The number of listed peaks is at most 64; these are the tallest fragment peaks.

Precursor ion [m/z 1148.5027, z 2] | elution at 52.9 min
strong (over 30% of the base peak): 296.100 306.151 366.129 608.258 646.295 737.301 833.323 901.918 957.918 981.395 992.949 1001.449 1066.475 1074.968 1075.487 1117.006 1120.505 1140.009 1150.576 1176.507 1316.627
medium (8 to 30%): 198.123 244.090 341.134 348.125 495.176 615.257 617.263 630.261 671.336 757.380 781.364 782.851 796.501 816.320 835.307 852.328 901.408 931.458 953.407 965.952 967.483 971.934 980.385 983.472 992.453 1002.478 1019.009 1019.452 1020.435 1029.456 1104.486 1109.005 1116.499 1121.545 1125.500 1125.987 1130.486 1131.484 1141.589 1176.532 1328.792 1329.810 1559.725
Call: APHPDQPEFTPVQDELEAM[+15.9949]E
Posterior probability: 99%
Formula: C99H146N24O37S; Monoisotopic mass: 2295.0001 Da; Cleavages seen: 12 of 19; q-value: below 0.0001; Species: Homo sapiens; Neutral mass: 2294.991 Da; Peptide ends: one end was not made by the enzyme
Fragment assignments: {"1074.968": "b19++", "608.258": "y5+", "1120.505": "b10+", "1176.507": "y10+", "1001.449": "b18++", "646.295": "b6+", "306.151": "b3+", "992.949": "b18-NH3++", "1140.009": "parent-NH3++", "901.918": "b16++ iso1", "737.301": "y6+", "366.129": "y3+", "1066.475": "b19-NH3++", "1316.627": "b12+", "980.385": "y8+", "852.328": "y7+", "965.952": "b17++", "1104.486": "y19-NH3++", "495.176": "y4+", "992.453": "b18-H2O++", "901.408": "b16++", "348.125": "y3-H2O+", "1019.452": "b9+", "1559.725": "b14+", "671.336": "internal PEFTPV", "1116.499": "parent-CH4SO++"}

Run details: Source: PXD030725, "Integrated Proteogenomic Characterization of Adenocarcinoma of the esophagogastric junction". Sample from Homo sapiens. Tissue ground under liquid nitrogen, lysed, TCA precipitated, trypsin digested; phosphopeptides enriched by IMAC; nanoElute reversed-phase gradient, timsTOF Pro in PASEF mode. Experimental condition: material: esophagogastric junction tissue. Protease used: trypsin.